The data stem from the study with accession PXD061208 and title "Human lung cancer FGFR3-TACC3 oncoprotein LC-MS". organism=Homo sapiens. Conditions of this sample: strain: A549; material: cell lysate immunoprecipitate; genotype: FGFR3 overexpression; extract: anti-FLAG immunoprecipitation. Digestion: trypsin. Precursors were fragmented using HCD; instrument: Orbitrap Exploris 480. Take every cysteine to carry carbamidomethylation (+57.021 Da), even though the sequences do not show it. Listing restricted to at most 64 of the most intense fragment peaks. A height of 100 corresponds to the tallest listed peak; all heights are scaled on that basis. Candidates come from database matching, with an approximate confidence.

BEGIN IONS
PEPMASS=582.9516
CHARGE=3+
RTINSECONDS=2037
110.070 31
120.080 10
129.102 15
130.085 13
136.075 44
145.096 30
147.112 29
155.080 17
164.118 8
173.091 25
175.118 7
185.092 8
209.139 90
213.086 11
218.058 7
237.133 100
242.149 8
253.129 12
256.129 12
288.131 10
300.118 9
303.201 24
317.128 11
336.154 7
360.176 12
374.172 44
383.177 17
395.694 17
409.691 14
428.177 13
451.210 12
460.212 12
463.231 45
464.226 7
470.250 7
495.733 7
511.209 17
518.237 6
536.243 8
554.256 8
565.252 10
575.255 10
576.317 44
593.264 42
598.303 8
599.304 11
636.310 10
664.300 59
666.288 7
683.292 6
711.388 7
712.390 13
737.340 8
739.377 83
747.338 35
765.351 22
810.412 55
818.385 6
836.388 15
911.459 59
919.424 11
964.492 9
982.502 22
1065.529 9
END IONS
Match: HVPDSGATATAYLCGVK [secure]
Mods: only the fixed ones; Chemical formula: C75H119N21O25S; Theoretical neutral mass: 1745.8407 Da; Bonds covered: 12 of 16; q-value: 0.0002; Neutral mass: 1745.833 Da; Order not fixed by the main ion series: H1-V2, P3-S5, G15-V16
Ions assigned: y1 = 147.112, y3 = 303.201, y4 = 463.231, y5 = 576.317, y6 = 739.377, y7 = 810.412, y8 = 911.459, y9 = 982.502, b2 = 237.133, b5 = 536.243, b6 = 593.264, b7 = 664.300, b8 = 765.351, b8(2+) = 383.177, b9 = 836.388, y1-H2O = 129.102, y1-NH3 = 130.085, y9-H2O = 964.492, y10-H2O = 1065.529, b5-H2O = 518.237, b6-H2O = 575.255, b6-H2O(2+) = 288.131, b8-H2O = 747.338, b8-H2O(2+) = 374.172, b9-H2O = 818.385, b9-H2O(2+) = 409.691, b10-H2O = 919.424, b10-H2O(2+) = 460.212, b11-H2O(2+) = 495.733, a2 = 209.139, a7 = 636.310, int AT-CO = 145.096, int AT-H2O = 155.080, int AT = 173.091, int PD-CO = 185.092, int PD = 213.086, int CG = 218.058, int PDS = 300.118, int CGV = 317.128, int TAY = 336.154, int PDSGA = 428.177, immonium H = 110.070, immonium Y = 136.075